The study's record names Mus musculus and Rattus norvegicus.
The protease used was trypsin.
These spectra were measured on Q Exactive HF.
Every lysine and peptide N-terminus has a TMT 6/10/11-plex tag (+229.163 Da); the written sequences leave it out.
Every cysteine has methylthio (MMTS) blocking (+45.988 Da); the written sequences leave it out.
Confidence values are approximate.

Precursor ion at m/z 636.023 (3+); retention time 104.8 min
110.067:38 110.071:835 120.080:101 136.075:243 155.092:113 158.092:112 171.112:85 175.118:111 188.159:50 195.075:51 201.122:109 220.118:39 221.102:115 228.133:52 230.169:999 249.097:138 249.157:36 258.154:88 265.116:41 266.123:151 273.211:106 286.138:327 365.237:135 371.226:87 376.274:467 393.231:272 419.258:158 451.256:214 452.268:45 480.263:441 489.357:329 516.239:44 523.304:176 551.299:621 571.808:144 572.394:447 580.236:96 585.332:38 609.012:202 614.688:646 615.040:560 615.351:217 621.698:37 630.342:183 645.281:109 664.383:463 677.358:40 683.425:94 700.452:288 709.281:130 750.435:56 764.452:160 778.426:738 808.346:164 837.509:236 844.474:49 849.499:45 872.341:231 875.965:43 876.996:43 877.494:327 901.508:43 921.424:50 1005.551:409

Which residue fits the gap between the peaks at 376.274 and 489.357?
Observed difference: 113.083. Matching residue: leucine or isoleucine (L/I). Residue mass: 113.084.

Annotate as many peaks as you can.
[(376.274, "y1 +K"), (489.357, "y2 +L"), (764.452, "y4 +QM[Oxidation]"), (901.508, "y5 +H"), (451.256, "y5++"), (393.231, "b1 +Y"), (480.263, "b2 +S"), (551.299, "b3 +A"), (664.383, "b4 +L"), (778.426, "b5 +N"), (877.494, "b6 +V"), (1005.551, "b7 +Q"), (571.808, "b8++ +H"), (572.394, "y3-CH4SO"), (700.452, "y4-CH4SO"), (837.509, "y5-CH4SO"), (419.258, "y5-CH4SO++"), (365.237, "a1"), (452.268, "a2"), (523.304, "a3"), (750.435, "a5"), (849.499, "a6"), (614.688, "precursor-CH4SO+++"), (630.342, "precursor-NH3+++"), (228.133, "int(LN)"), (266.123, "int(QH)"), (110.071, "immonium H"), (136.075, "immonium Y"), (230.169, "intact tag")]

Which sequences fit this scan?
YSALNVQHQM[Oxidation]LK - 0.99

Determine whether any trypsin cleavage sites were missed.
No missed sites.

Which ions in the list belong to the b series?
b1, b2, b3, b4, b5, b6, b7 and b8.

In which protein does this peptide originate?
Golgi integral membrane protein 4 (Golim4, Q8BXA1, Mus musculus), residues 111 to 122; number of other genes with the same peptide: 1.